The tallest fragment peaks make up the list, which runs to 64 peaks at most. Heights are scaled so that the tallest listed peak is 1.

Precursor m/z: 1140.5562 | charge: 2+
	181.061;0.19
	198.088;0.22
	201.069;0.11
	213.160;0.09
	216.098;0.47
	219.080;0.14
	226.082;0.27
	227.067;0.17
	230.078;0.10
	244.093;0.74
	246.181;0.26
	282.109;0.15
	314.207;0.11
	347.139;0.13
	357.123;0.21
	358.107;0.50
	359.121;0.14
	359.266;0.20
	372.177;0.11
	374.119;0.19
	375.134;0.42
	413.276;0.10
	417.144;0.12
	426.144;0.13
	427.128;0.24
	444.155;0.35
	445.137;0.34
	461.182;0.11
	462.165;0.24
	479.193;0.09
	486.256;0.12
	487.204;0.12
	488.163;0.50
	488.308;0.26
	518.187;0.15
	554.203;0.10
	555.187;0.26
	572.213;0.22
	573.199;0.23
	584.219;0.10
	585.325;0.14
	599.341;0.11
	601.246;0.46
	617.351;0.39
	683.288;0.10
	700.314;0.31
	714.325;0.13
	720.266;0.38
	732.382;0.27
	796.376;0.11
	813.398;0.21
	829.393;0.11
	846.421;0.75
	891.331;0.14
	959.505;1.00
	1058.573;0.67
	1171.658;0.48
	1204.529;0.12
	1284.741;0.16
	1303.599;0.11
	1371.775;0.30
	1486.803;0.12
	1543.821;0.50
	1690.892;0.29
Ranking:
1. QDMSQFGDSLLVINDEEIVK	99%
Mods: none | Mass error: -0.6 ppm | Intensity explained: 78% | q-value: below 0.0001 | Source protein: Uncharacterized protein SAV1226 (SAV1226, Q99UP2) | Protein's organism: Staphylococcus aureus | Observed mass: 2279.098 Da | Stretches of unproven order: Q1-D2, V19-K20
Identified fragments: 201.069 (int. MS-H2O), 213.160 (int. LV), 216.098 (a2), 219.080 (int. MS), 226.082 (b2-H2O), 227.067 (b2-NH3), 230.078 (int. ND), 244.093 (b2), 246.181 (y2), 314.207 (int. SLL), 347.139 (a3), 357.123 (b3-H2O), 358.107 (b3-NH3), 359.121 (int. NDE), 359.266 (y3), 372.177 (int. EEI), 374.119 (int. DEE), 375.134 (b3), 413.276 (int. SLLV), 444.155 (b4-H2O), 445.137 (b4-NH3), 462.165 (b4), 487.204 (int. DEEI), 488.163 (int. NDEE), 488.308 (y4), 572.213 (b5-H2O), 573.199 (b5-NH3), 599.341 (y5-H2O), 617.351 (y5), 720.266 (b6-NH3), 732.382 (y6), 829.393 (y7-NH3), 846.421 (y7), 891.331 (b8-H2O), 959.505 (y8), 1058.573 (y9), 1171.658 (y10), 1204.529 (b11-H2O), 1284.741 (y11), 1303.599 (b12-H2O), 1371.775 (y12), 1486.803 (y13), 1543.821 (y14), 1690.892 (y15)

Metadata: The sample was taken from Staphylococcus aureus. Sample details: strain: SA191REV (sequence type 239); material: cells; medium: LB. Proteins were digested with trypsin. Spectrometer: Q Exactive HF.